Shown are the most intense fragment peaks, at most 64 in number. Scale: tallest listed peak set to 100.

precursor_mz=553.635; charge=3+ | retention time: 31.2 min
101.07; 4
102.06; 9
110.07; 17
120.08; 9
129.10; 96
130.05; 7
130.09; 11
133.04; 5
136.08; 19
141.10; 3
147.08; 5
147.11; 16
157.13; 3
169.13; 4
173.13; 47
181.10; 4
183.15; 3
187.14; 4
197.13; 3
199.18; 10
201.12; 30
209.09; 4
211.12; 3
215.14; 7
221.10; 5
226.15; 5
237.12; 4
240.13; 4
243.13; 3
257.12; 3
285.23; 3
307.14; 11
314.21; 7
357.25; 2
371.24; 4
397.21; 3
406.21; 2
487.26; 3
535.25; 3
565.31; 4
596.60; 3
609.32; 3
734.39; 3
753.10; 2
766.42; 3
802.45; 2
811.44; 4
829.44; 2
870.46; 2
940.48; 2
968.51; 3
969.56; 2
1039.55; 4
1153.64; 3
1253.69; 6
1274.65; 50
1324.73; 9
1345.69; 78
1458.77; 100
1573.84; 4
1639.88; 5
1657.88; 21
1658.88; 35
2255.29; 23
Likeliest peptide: SLLAGKVRPSDEVC(cam)K - 0.99
Modifications: carbamidomethylation on C14 | Formula: C70H123N21O23S | Explained intensity: 67% | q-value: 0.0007 | Observed mass: 1657.883 Da
Fragment annotation: 102.06 is Imm-E, 129.10 is y1-H2O, 130.09 is y1-NH3, 133.04 is Imm-C(cam), 147.11 is y1, 173.13 is a2, 201.12 is b2, 307.14 is y2, 314.21 is b3, 406.21 is y3, 535.25 is y4, 609.32 is y10++, 1253.69 is b12, 1274.65 is y11, 1345.69 is y12, 1458.77 is y13, 1658.88 is precursor

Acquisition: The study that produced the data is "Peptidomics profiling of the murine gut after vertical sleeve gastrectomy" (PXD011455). The sample originates from Mus musculus. Sample conditions: extract: 80% acetonitrile supernatant, HLB solid phase extraction, reduced and alkylated peptides. A protease was not used on the sample before the peptides were measured. MS used: Q Exactive.